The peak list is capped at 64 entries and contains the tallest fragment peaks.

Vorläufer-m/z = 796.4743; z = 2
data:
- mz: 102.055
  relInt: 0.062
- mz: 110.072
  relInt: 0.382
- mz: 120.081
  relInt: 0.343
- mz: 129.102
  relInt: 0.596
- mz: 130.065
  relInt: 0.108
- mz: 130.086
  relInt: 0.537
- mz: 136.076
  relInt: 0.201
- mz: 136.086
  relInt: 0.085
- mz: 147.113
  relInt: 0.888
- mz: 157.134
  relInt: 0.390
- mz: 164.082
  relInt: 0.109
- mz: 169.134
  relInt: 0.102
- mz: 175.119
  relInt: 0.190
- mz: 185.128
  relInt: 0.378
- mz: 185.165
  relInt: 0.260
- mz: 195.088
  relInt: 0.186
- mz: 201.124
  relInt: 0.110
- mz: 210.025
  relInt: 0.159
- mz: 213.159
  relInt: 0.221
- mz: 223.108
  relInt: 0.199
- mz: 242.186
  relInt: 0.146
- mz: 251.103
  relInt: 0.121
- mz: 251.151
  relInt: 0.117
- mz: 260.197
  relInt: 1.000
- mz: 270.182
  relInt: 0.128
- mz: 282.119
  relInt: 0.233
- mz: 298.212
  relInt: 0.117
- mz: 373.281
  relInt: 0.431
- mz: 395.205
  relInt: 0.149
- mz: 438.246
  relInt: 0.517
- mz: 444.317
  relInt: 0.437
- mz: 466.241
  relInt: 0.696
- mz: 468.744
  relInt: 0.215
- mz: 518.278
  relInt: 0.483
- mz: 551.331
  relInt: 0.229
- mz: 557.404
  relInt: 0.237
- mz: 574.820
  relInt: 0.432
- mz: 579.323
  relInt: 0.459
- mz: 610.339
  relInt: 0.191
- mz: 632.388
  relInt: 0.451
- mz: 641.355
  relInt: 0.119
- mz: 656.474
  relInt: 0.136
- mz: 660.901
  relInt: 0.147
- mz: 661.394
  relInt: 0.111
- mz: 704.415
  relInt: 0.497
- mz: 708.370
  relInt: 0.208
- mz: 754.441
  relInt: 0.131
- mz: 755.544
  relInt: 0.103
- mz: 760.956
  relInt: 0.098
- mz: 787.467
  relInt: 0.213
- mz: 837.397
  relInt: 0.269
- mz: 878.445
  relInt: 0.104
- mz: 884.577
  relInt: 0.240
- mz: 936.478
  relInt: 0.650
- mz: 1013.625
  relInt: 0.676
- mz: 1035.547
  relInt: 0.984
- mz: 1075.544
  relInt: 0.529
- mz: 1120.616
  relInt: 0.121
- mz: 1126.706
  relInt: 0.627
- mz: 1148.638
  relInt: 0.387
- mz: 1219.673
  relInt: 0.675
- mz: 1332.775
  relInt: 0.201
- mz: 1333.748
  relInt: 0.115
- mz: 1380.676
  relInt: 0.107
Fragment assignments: 147.113 -> y1 | 260.197 -> y2 | 373.281 -> y3 | 444.317 -> y4 | 557.404 -> y5 | 656.474 -> y6 | 755.544 -> y7 | 884.577 -> y8 | 1013.625 -> y9 | 1126.706 -> y10 | 632.388 -> y11++ | 660.901 -> y12++ | 704.415 -> y13++ | 760.956 -> y14++ | 185.128 -> b2 | 466.241 -> b5 | 579.323 -> b6 | 708.370 -> b7 | 936.478 -> b9 | 468.744 -> b9++ | 1035.547 -> b10 | 518.278 -> b10++ | 1148.638 -> b11 | 574.820 -> b11++ | 1219.673 -> b12 | 610.339 -> b12++ | 129.102 -> y1-H2O | 130.086 -> y1-NH3 | 242.186 -> y2-H2O | 157.134 -> a2 | 438.246 -> a5 | 551.331 -> a6 | 787.467 -> p-H2O++ | 185.165 -> int. VL-CO | 195.088 -> int. GH | 201.124 -> int. LS | 213.159 -> int. VL | 251.151 -> int. HL | 282.119 -> int. SGH | 298.212 -> int. LAL | 395.205 -> int. LSGH | 102.055 -> imm E | 110.072 -> imm H
Sequences that fit:
1. ALSGHLEEVVLALLK (0.99)
Chemical formula: C73H126N18O21
Calculated mass: 1590.9345 Da
Mass error: -0.3 ppm
Precursor neutral mass: 1590.934 Da
Order taken from the database: none

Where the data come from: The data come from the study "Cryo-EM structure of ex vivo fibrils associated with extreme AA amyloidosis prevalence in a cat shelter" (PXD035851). Source species: Felis catus. The proteins underwent trypsin digestion. Spectra were recorded on Q Exactive using HCD fragmentation.